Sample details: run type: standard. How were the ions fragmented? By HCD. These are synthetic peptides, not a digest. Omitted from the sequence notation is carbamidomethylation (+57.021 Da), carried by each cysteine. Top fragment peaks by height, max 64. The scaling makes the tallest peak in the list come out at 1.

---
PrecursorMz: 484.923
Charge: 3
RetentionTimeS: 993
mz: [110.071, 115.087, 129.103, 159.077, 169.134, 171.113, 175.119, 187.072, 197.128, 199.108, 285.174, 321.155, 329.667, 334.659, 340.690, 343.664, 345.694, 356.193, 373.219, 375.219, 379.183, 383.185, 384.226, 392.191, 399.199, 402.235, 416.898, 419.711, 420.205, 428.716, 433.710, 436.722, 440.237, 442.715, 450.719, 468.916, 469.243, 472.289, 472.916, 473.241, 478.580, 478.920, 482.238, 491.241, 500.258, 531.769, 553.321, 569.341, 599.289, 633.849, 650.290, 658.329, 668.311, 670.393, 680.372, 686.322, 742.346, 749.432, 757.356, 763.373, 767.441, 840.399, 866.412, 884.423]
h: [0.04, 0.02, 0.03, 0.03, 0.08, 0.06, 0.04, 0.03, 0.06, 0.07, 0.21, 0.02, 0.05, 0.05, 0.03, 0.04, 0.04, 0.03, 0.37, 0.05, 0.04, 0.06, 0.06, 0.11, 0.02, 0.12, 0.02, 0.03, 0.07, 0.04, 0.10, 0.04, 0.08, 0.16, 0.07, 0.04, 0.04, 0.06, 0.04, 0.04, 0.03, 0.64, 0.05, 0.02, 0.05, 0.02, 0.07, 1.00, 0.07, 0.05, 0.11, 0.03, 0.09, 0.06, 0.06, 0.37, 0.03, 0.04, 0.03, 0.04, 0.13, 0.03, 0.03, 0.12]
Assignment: GEGRQASPTPVPTR (confidence 99%)
Theoretical neutral mass: 1451.7481 Da
Share of listed intensity explained: 76%
Cleavages seen: 8 of 13
Order not shown by the fragments: G1-E2, G3-A6, P12-T13
Ions assigned: 175.119 -> y1 +R, 373.219 -> y3 +PT, 472.289 -> y4 +V, 569.341 -> y5 +P, 285.174 -> y5^2+, 670.393 -> y6 +T, 767.441 -> y7 +P, 384.226 -> y7^2+, 633.849 -> y12^2+, 187.072 -> b2 +GE, 599.289 -> b6, 686.322 -> b7 +S, 343.664 -> b7^2+, 392.191 -> b8^2+ +P, 884.423 -> b9 +T, 442.715 -> b9^2+, 491.241 -> b10^2+ +P, 356.193 -> y3-NH3, 749.432 -> y7-H2O, 375.219 -> y7-H2O^2+, 668.311 -> b7-H2O, 334.659 -> b7-H2O^2+, 383.185 -> b8-H2O^2+, 866.412 -> b9-H2O, 433.710 -> b9-H2O^2+, 482.238 -> b10-H2O^2+, 531.769 -> b11-H2O^2+, 159.077 -> a2, 658.329 -> a7, 478.920 -> p-H2O^3+, 169.134 -> PV-CO internal, 171.113 -> PT-CO internal, 197.128 -> PV internal, 199.108 -> PT internal